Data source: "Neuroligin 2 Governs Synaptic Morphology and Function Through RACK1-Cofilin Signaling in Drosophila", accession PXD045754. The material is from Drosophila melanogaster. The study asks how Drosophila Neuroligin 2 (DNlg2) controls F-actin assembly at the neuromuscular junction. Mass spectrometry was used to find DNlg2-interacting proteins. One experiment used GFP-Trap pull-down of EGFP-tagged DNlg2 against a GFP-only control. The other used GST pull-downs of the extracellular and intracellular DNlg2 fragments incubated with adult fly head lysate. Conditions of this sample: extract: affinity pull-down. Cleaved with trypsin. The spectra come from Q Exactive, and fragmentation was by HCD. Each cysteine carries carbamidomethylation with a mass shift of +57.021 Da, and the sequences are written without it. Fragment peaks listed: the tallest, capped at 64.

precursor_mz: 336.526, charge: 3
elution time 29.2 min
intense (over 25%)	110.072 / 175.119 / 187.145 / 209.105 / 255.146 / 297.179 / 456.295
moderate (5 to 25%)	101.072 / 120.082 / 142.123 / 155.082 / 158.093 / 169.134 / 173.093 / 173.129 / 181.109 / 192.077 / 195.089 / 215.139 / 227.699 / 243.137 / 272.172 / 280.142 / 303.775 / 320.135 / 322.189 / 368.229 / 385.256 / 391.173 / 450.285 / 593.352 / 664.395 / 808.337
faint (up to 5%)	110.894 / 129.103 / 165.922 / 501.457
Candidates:
- TLEAHALPR (prob. 0.99)
Chemical formula: C44H74N14O13 | Calculated monoisotopic mass: 1006.5560 Da | Intensity explained: 78% | From protein: Pyruvate dehydrogenase E1 component subunit beta, mitochondrial (Pdhb, Q7K5K3) | Residues: 333-341 | Precursor neutral mass: 1006.556 Da | Order not fixed by the main ion series: T1-L2
Fragment matches: 110.072 [imm H], 158.093 [y1-NH3], 175.119 [y1], 181.109 [int. AH-CO], 187.145 [a2], 209.105 [int. AH], 215.139 [b2], 255.146 [y2-NH3], 272.172 [y2], 280.142 [int. AHA], 297.179 [y5^2], 322.189 [int. HAL], 368.229 [y3-NH3], 385.256 [y3], 456.295 [y4], 593.352 [y5], 664.395 [y6]